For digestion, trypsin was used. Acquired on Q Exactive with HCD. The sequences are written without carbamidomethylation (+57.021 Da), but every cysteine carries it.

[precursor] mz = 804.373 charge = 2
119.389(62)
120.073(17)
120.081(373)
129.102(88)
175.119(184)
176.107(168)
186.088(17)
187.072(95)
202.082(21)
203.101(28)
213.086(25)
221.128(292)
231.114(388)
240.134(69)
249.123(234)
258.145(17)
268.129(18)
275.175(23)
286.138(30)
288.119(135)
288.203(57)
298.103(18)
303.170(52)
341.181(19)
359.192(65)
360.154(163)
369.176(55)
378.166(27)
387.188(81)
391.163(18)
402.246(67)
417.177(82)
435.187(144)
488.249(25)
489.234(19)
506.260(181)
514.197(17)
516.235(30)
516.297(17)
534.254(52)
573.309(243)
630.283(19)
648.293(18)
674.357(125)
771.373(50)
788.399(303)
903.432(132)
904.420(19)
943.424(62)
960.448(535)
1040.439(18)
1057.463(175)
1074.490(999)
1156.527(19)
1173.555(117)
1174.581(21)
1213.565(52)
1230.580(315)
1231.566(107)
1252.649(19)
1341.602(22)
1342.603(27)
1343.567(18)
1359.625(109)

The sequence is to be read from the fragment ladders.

Precursor record: m/z 804.373 | charge 2+ | neutral mass 1606.731 Da.

y ions in order from the C-terminus, measured from water plus a proton (19.018):
y1 175.119: +156.101 = R
y2 288.203: +113.084 = L/I
y3 402.246: +114.043 = N
y5 573.309: +171.063 = a gap consistent with G + N
y6 674.357: +101.048 = T
y7 788.399: +114.042 = N
y8 903.432: +115.033 = D
y9 960.448: +57.016 = G
y10 1074.490: +114.042 = N
y11 1173.555: +99.065 = V
y12 1230.580: +57.025 = G
y13 1359.625: +129.045 = E
Difference between MH+ and the last y ion: 248.11 = a gap consistent with F + T

The b series goes from the N-terminus, and its starting value is a proton (1.007):
b2 249.123: +248.116 = a gap consistent with F + T
b3 378.166: +129.043 = E
b4 435.187: +57.021 = G
b5 534.254: +99.067 = V
b6 648.293: +114.039 = N

These steps get as far as <248.116>EGVNGDNT<171.063>NLR, leaving the gaps open. L = Leu or Ile.

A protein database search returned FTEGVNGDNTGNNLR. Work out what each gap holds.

FT weighs 248.116, for the gap of 248.116.
GN weighs 171.064, for the gap of 171.063.
Calculated mass 1606.734 Da; observed 1606.731 Da.

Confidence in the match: 0.99
Ions assigned: y10 = 1074.490; y9 = 960.448; b2-H2O = 231.114; F immonium = 120.081; y12 = 1230.580; y7 = 788.399; a2 = 221.128; y5 = 573.309; b2 = 249.123; y1 = 175.119; a5 = 506.260; y10-NH3 = 1057.463; b3-H2O = 360.154; b4 = 435.187; internal TEG = 288.119; y8 = 903.432; y6 = 674.357; y11 = 1173.555; y13 = 1359.625; internal EG = 187.072; b4-H2O = 417.177; internal TEGV = 387.188; y3 = 402.246; y9-NH3 = 943.424; y2 = 288.203; y12-NH3 = 1213.565; b5 = 534.254; y7-NH3 = 771.373; internal EGV = 286.138; y13-NH3 = 1342.603; b3 = 378.166; y13-H2O = 1341.602; y11-NH3 = 1156.527; b6-H2O = 630.283; b6 = 648.293; internal EGV-H2O = 268.129